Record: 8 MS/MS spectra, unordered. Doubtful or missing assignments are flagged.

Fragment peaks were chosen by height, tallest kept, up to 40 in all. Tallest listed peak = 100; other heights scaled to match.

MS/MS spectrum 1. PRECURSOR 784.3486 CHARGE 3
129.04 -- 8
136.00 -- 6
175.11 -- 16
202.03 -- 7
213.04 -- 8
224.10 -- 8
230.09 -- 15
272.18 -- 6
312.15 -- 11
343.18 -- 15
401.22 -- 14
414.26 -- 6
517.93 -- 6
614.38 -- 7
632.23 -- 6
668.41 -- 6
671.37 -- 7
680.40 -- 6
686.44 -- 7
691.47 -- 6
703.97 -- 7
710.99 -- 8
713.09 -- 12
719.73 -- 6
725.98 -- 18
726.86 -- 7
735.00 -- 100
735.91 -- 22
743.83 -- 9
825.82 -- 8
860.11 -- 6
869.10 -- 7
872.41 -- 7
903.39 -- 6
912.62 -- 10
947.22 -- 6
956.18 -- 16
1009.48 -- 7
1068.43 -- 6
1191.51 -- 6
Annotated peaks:
175.11	y(1)
312.15	y(2)
872.41	y(8)
1009.48	y(9)
230.09	b(2)
343.18	b(3)
1191.51	y(11)-98
869.10	y(17)-98^2+
912.62	y(18)-98^2+
213.04	b(2)-17
719.73	b(15)-98^2+
202.03	a(2)
956.18	b(19)^2+ or y(19)-98^2+
Peptide: NDLSSSSGSLNLS(ph)HGSSSLEHR (possible) / NDLSSSS(ph)GSLNLSHGSSSLEHR (unlikely) / NDLSSSSGS(ph)LNLSHGSSSLEHR (unlikely) / NDLSSS(ph)SGSLNLSHGSSSLEHR (unlikely)
These differ only in where the modification sits.
From protein: Rho guanine nucleotide exchange factor 10 (Arhgef10, Q8C033)

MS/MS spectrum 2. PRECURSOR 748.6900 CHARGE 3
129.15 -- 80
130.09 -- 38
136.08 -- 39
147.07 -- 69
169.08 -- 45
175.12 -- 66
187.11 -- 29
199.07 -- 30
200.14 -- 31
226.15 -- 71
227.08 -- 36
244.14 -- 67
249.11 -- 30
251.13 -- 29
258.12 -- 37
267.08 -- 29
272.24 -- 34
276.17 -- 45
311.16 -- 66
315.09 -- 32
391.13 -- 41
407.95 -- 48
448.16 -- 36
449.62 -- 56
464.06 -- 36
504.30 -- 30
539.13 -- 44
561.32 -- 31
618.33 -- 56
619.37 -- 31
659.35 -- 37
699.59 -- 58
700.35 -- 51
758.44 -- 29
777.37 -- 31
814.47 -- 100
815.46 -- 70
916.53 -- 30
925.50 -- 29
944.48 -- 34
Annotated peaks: nothing assigned
Peptide: unassigned

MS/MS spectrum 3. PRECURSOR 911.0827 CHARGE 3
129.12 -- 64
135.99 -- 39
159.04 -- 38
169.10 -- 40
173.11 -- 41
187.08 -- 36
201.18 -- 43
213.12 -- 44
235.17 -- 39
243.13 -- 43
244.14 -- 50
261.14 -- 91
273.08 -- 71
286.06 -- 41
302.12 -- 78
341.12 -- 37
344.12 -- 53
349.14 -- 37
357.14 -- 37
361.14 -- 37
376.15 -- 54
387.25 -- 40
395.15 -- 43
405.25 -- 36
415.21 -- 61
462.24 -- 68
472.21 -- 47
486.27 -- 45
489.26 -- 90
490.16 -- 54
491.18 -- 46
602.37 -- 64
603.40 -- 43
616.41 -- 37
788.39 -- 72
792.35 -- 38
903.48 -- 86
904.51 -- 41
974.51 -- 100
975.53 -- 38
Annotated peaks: nothing assigned
Peptide: unknown

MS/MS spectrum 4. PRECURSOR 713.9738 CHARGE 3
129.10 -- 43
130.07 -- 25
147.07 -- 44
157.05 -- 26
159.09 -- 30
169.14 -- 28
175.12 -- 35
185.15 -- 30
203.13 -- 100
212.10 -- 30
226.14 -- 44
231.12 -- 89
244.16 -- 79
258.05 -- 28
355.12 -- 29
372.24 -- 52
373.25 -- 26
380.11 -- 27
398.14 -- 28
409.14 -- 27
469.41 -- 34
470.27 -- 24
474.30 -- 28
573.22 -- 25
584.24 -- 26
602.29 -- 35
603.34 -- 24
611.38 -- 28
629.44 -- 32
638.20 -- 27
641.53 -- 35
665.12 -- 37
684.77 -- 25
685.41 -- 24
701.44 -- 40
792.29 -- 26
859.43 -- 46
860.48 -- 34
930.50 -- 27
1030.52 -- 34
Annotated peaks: nothing assigned
Peptide: unidentified

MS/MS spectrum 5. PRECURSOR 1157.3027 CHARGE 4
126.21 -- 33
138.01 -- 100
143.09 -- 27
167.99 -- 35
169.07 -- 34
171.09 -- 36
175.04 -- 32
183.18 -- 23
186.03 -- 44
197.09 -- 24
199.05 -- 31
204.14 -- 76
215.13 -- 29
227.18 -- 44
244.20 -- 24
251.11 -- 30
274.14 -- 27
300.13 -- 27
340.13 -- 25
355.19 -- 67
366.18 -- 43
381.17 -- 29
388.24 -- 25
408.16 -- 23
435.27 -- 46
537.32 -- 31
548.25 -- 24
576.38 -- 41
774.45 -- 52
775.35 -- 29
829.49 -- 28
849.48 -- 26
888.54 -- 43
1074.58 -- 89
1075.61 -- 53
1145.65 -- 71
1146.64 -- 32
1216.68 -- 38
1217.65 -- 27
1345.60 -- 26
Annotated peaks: nothing assigned
Peptide: none found

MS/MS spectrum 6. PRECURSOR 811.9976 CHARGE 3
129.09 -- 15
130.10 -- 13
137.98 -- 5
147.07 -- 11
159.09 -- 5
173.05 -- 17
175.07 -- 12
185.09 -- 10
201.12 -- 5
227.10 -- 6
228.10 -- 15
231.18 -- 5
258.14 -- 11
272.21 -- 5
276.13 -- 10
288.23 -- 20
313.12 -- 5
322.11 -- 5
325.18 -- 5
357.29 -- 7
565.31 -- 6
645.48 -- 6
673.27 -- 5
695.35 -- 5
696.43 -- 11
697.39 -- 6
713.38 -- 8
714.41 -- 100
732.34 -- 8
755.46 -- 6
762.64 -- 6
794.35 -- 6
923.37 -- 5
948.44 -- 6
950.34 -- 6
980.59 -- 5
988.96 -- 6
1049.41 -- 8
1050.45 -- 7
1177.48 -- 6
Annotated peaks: nothing assigned
Peptide: no peptide assigned

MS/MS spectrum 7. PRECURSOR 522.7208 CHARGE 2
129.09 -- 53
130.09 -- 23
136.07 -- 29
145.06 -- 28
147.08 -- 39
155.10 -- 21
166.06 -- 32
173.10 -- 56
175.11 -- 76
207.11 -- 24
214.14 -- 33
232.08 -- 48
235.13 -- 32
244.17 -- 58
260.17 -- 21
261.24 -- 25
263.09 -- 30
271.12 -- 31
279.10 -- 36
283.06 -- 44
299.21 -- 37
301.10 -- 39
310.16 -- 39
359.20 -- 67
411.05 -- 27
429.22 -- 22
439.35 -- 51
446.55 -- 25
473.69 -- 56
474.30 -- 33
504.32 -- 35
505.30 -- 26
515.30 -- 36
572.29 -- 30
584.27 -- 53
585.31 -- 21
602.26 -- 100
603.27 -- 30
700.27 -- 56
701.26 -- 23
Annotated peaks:
175.11	y(1)
359.20	y(3)
700.27	y(6)
145.06	b(2)
232.08	b(3)
429.22	y(4)-17
515.30	y(5)-98
602.26	y(6)-98
214.14	b(3)-18
473.69	parent-98^2+
603.27	y(6)-98 13C
701.26	y(6) 13C
Peptide: SGSISS(ph)SPSR (likely) / SGSIS(ph)SSPSR (unlikely) / SGSISSS(ph)PSR (unlikely)
These differ only in where the modification sits.
From protein: Delta(14)-sterol reductase LBR (Lbr, Q3U9G9)

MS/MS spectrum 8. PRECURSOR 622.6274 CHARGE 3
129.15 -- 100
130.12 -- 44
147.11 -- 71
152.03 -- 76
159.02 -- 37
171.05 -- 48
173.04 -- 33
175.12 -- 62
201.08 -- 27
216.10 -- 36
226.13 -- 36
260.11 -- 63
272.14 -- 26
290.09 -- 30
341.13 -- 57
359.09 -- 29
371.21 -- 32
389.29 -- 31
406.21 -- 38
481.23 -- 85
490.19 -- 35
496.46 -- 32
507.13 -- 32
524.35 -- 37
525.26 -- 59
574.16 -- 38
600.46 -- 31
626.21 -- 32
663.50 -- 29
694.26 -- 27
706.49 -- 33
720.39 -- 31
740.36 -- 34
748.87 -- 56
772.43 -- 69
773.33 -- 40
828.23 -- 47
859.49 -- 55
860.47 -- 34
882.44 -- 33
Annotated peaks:
147.11	y(1)
260.11	y(2)
389.29	y(3)
772.43	y(7)
859.49	y(8)
600.46	y(11)^2+
171.05	b(2)
272.14	b(3)
663.50	y(13)-98^2+
773.33	y(7) 13C
Peptide: LGTGGGGS(ph)PDKSPSAQELK (probable)
Bonds covered: 8 of 18
From protein: E3 ubiquitin-protein ligase CHIP (Stub1, Q9WUD1)

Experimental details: The sample was obtained from Mus musculus. The instrument was Orbitrap Fusion Lumos. Fragment m/z values are accurate only to about 0.5.